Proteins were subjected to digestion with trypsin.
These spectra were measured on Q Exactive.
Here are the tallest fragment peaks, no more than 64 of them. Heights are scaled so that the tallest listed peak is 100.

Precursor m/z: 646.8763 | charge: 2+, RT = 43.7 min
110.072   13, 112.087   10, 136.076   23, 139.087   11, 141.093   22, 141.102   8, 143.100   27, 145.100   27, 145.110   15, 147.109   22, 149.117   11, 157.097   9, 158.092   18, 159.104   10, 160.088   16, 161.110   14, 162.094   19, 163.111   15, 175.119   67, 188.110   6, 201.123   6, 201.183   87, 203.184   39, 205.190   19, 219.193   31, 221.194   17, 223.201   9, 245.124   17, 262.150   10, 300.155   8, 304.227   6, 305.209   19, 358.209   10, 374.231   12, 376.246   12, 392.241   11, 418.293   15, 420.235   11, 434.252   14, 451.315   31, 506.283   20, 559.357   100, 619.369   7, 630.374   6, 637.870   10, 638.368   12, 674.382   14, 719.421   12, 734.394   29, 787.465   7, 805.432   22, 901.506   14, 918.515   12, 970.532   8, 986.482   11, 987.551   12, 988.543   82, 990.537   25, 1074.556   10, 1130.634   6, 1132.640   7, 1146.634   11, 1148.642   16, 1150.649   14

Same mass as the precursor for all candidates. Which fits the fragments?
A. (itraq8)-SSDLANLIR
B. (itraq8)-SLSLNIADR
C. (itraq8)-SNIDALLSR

The answer is C, (itraq8)-SNIDALLSR. Matched b and y ions: 3 for A, 3 for B and 12 for C.

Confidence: secure, 99%
Ion assignments: 559.36 = y5 | 175.12 = y1 | 734.39 = b4 | 805.43 = b5 | 506.28 = b2 | 305.21 = whole tag | 158.09 = y1-NH3 | 245.12 = y2-NH3 | 901.51 = y8 | 674.38 = y6 | 638.37 = prec-NH3++ | 918.52 = b6 | 392.24 = b1 | 112.09 = R-NH3 immonium | 262.15 = y2 | 358.21 = y3-NH3 | 637.87 = prec-H2O++ | 300.16 = int. IDA | 787.47 = y7 | 619.37 = b3